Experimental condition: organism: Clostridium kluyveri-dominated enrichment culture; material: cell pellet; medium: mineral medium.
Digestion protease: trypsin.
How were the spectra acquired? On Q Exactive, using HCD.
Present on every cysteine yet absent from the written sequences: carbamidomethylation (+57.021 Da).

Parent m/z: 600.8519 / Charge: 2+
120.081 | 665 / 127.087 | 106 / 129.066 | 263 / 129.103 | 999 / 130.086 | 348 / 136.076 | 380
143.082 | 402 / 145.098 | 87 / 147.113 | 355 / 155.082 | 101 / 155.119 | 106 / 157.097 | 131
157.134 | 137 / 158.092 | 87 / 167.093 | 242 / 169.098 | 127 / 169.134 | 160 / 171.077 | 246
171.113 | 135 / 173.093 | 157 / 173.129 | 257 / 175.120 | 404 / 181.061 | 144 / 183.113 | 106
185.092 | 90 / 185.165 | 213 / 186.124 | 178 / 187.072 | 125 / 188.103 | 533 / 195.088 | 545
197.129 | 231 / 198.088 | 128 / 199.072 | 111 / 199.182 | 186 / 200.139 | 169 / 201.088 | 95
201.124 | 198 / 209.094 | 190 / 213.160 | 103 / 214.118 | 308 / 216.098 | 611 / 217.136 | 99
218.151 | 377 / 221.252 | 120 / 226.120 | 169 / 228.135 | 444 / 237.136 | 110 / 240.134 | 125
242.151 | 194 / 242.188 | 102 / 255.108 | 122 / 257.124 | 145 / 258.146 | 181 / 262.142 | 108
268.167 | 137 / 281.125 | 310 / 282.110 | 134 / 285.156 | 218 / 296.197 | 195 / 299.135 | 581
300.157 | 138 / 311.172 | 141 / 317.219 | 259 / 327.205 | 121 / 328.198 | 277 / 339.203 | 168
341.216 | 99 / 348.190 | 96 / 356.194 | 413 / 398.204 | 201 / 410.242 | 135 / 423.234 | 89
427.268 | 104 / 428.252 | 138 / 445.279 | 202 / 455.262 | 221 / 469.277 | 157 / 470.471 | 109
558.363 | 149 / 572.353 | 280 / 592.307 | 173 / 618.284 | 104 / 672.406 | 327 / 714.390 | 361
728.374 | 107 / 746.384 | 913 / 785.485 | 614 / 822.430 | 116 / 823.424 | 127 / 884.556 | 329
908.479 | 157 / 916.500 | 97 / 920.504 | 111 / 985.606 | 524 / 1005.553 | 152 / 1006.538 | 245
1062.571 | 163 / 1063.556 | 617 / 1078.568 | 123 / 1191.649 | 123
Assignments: y1-H2O = 129.10, y1-NH3 = 130.09, y1 = 147.11, a2 = 188.10, b2-H2O = 198.09, b2-NH3 = 199.07, y2-H2O = 200.14, y2-NH3 = 201.12, b2 = 216.10, y2 = 218.15, b3-H2O = 299.14, y3 = 317.22, internal-VLN = 327.21, internal-LNL = 341.22, internal-NLQ = 356.19, b4-H2O = 398.20, y4-H2O = 427.27, y4-NH3 = 428.25, y4 = 445.28, internal-NLQV = 455.26, internal-LNLQ = 469.28, y5 = 558.36, y6 = 672.41, y7 = 785.49, y8 = 884.56, y9 = 985.61
Shortlist:
- NTTVLNLQVAK 0.99
Modifications: none
Formula: C52H93N15O17
Bond coverage: 9 of 10
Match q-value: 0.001
Order not shown by the fragments: N1-T2